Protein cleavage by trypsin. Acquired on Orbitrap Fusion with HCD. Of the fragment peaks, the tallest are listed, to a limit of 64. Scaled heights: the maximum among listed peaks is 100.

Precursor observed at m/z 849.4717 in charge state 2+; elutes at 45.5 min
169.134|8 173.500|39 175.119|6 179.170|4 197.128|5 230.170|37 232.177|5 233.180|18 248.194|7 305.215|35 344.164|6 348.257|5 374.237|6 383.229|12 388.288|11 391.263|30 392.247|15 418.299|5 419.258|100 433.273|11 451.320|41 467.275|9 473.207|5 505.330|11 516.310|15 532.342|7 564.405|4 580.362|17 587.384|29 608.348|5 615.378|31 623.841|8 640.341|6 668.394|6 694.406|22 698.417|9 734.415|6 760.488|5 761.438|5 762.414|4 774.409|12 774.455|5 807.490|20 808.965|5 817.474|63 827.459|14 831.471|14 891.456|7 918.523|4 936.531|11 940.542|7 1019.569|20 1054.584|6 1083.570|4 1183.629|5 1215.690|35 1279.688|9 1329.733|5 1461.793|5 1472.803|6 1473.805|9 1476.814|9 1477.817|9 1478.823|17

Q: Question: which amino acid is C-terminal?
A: Lysine, K.

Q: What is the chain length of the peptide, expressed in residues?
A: Residues: 9.

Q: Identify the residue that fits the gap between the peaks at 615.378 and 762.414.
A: Observed 147.036, residue mass 147.035, matched to methionine (M) with oxidation.

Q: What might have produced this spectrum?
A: (tmtpro)-NPVM(ox)ELNEK(tmtpro), probability 99%

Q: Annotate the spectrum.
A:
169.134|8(?) 173.500|39(?) 175.119|6(?) 179.170|4(?) 197.128|5(?) 230.170|37(?) 232.177|5(?) 233.180|18(?) 248.194|7(?) 305.215|35(tag ion) 344.164|6(internal PVM(ox)) 348.257|5(?) 374.237|6(?) 383.229|12(?) 388.288|11(?) 391.263|30(a1) 392.247|15(?) 418.299|5(?) 419.258|100(b1) 433.273|11(?) 451.320|41(y1) 467.275|9(?) 473.207|5(internal PVM(ox)E) 505.330|11(?) 516.310|15(b2) 532.342|7(?) 564.405|4(?) 580.362|17(y2) 587.384|29(a3) 608.348|5(?) 615.378|31(b3) 623.841|8(?) 640.341|6(?) 668.394|6(?) 694.406|22(y3) 698.417|9(b4-CH4SO) 734.415|6(a4) 760.488|5(?) 761.438|5(?) 762.414|4(b4) 774.409|12(?) 774.455|5(?) 807.490|20(y4) 808.965|5(?) 817.474|63(precursor-CH4SO(2+)) 827.459|14(b5-CH4SO) 831.471|14(?) 891.456|7(b5) 918.523|4(y5-H2O) 936.531|11(y5) 940.542|7(b6-CH4SO) 1019.569|20(y6-CH4SO) 1054.584|6(b7-CH4SO) 1083.570|4(y6) 1183.629|5(b8-CH4SO) 1215.690|35(y8-CH4SO) 1279.688|9(y8) 1329.733|5(?) 1461.793|5(?) 1472.803|6(?) 1473.805|9(?) 1476.814|9(?) 1477.817|9(?) 1478.823|17(?)

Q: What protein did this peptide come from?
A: Interleukin enhancer-binding factor 3 (Ilf3, Q9JIL3), residues 527 to 535 (shared; other genes: 1).

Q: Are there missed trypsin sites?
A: Zero.